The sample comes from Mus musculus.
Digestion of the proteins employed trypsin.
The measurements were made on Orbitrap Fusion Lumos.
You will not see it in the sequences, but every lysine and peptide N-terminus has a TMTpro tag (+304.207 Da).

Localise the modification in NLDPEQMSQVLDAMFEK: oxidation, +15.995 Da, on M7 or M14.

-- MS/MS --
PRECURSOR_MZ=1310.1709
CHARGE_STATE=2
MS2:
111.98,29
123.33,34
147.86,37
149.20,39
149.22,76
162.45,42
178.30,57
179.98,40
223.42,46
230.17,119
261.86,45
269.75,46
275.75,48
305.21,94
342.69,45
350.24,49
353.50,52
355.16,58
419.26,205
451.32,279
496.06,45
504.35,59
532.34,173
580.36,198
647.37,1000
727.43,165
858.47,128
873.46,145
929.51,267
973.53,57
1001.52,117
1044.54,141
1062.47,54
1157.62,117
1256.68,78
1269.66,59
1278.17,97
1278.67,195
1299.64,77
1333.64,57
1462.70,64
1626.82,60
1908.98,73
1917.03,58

The modification must be on M7, not on M14, to fit y4 at 858.47, y5 at 929.51 and y6 at 1044.54. The modification is located at M7, i.e. NLDPEQM(ox)SQVLDAMFEK.

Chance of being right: 99%
Labelled peaks: [(647.37, "b3"), (451.32, "y1"), (929.51, "y5"), (419.26, "b1"), (580.36, "y2"), (1278.67, "precursor-CH4SO²⁺ iso1"), (532.34, "b2"), (727.43, "y3"), (873.46, "b5"), (1044.54, "y6"), (858.47, "y4"), (1157.62, "y7"), (1001.52, "b6"), (1278.17, "precursor-CH4SO²⁺"), (305.21, "intact tag"), (1256.68, "y8"), (1299.64, "b9-CH4SO"), (1462.70, "b10"), (1626.82, "b12-CH4SO"), (504.35, "a2"), (355.16, "int(PEQ)"), (973.53, "a6")]